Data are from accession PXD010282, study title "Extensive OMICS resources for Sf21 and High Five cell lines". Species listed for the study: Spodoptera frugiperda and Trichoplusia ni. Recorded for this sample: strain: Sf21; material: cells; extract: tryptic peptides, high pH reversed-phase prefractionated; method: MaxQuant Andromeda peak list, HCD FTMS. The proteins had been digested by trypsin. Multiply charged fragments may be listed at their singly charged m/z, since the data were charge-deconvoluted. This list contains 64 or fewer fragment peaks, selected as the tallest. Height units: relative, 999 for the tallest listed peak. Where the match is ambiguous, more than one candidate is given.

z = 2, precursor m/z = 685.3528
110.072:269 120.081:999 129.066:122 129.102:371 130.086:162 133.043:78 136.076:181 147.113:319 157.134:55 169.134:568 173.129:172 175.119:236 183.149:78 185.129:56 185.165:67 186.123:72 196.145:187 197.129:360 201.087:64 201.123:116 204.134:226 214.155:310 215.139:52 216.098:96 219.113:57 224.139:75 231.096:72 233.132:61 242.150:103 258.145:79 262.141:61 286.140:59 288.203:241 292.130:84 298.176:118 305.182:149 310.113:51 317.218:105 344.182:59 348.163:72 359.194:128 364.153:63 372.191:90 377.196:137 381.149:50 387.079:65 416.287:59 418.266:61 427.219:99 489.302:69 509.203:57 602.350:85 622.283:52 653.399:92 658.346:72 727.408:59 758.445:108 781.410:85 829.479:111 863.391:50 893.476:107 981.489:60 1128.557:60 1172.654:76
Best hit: QIFAEYEALTGK (confidence 0.99)
Formula: C63H96N14O20 | Mass error: -1.1 ppm | Intensity explained: 41% | Bonds covered: 8 of 11 | Protein's organism: Spodoptera frugiperda
Matched peaks: imm. F 120.081 | y1-H2O 129.102 | y1-NH3 130.086 | imm. Y 136.076 | y1 147.113 | y2-H2O 186.123 | y2 204.134 | a2 214.155 | b2-H2O 224.139 | b2 242.150 | y3 305.182 | internal AEY 364.153 | b3-NH3 372.191 | y4 418.266 | y5 489.302 | y7 781.410 | b7-H2O 863.391 | y9 981.489 | y10 1128.557